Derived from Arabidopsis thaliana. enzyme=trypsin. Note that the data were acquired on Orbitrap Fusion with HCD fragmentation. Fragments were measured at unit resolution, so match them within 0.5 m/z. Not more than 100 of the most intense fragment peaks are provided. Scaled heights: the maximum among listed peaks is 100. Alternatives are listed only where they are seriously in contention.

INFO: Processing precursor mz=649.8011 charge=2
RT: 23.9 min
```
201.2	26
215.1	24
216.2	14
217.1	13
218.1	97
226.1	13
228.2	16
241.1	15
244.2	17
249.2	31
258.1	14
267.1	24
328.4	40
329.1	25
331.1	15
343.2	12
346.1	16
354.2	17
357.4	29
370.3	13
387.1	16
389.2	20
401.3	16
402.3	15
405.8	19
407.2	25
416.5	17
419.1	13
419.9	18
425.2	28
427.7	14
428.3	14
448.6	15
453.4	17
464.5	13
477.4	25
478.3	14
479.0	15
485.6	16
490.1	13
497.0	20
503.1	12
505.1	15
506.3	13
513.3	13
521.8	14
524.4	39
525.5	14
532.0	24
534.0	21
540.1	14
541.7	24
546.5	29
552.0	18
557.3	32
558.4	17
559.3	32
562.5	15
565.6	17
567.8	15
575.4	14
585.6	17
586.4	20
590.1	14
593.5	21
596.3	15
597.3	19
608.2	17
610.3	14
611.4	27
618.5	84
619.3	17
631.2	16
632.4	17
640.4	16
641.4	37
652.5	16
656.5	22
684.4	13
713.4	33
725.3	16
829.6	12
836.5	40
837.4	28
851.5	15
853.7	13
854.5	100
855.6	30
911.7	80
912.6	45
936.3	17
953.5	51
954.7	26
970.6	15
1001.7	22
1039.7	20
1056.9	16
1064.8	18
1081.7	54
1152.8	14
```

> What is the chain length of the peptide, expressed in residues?
The peptide has 12 residues.

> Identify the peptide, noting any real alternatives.
EHSAVSNEVQAQ
Confidence: 99%
Other candidates: none in contention

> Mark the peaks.
201.2 -> y2-NH3, 218.1 -> y2, 249.2 -> b2-H2O, 328.4 -> y3-H2O, 354.2 -> b3, 407.2 -> b4-H2O, 506.3 -> b5-H2O, 524.4 -> b5, 525.5 -> b5 M+1, 585.6 -> y11^2, 611.4 -> b6, 725.3 -> b7, 836.5 -> b8-H2O, 854.5 -> b8, 855.6 -> b8 M+1, 953.5 -> b9, 954.7 -> b9 M+1, 1081.7 -> b10

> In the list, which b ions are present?
b3, b5, b6, b7, b8, b9 and b10.